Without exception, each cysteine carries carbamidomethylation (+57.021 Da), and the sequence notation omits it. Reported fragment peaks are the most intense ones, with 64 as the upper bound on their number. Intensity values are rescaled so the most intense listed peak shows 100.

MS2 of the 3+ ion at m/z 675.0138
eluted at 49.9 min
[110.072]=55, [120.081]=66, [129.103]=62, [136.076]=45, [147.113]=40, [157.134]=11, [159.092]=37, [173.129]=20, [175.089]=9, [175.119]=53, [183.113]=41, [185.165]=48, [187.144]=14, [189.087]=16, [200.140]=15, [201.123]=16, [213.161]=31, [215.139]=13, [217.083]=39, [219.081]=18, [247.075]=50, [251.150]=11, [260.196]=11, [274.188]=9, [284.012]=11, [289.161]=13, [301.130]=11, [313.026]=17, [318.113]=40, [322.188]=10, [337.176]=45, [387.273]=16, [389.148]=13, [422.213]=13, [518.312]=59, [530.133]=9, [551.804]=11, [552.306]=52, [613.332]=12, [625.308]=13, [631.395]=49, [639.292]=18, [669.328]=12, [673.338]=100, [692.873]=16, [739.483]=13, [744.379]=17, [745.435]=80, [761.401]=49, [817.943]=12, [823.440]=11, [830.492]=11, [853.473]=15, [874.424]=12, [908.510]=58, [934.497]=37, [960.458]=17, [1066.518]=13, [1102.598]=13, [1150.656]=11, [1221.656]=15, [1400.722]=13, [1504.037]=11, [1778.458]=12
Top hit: ADMALHYANKYNIMLVR
Match probability: 99%
Modified residues: none
Formula: C90H143N25O24S2
Calculated monoisotopic mass: 2022.0179 Da
Share of listed intensity explained: 38%
Order not fixed by the main ion series: A1-M3, N9-K10
Fragment ions: 110.072 imm H; 136.076 imm Y; 175.119 y1; 251.150 y4-NH3++; 274.188 y2; 318.113 b3; 322.188 int(ALH); 387.273 y3; 389.148 b4; 518.312 y4; 631.395 y5; 639.292 b6; 669.328 precursor-NH3+++; 692.873 y11++; 745.435 y6; 761.401 y12++; 817.943 y13++; 853.473 y14++; 908.510 y7; 1150.656 y9; 1221.656 y10

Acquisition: This sample is of Homo sapiens origin. Ions fragmented via HCD.